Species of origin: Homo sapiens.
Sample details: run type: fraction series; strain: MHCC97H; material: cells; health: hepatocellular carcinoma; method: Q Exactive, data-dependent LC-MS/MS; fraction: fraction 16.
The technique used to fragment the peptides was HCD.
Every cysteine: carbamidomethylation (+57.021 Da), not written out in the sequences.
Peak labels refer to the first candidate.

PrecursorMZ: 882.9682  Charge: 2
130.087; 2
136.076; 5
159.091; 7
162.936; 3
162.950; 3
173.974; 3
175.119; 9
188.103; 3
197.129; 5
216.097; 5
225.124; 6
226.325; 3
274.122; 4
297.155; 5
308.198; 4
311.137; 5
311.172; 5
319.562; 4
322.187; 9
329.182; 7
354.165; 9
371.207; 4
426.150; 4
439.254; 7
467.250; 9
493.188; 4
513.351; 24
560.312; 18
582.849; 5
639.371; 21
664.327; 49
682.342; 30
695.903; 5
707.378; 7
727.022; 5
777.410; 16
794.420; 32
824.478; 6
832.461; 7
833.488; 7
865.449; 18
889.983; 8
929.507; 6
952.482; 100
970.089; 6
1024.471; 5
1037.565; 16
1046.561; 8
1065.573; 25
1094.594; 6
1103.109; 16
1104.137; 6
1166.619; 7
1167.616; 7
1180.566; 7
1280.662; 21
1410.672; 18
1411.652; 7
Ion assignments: y1 +R (175.12) | y6 (560.31) | y7 +F (707.38) | y8 +S (794.42) | y9 +A (865.45) | y10 +S (952.48) | y11 +I (1065.57) | y12 +T (1166.62) | y13 +N (1280.66) | b2-NH3 (225.12) | b3-NH3 (354.17) | b4-NH3 (467.25) | b6-NH3 (682.34) | NT-CO internal (188.10) | NT internal (216.10) | INT-H2O internal (311.17) | INT internal (329.18) | y12 isotope (1167.62)
First choice: QIEINTISASFGGLASR isolated at M+1 - very likely
Calculated monoisotopic mass: 1762.9214 Da
Matched intensity: 49%
Source protein: Glutathione synthetase (GSS, P48637)
Precursor neutral mass: 1763.922 Da (M+1 peak)
Order not shown by the fragments: Q1-I4, G12-S16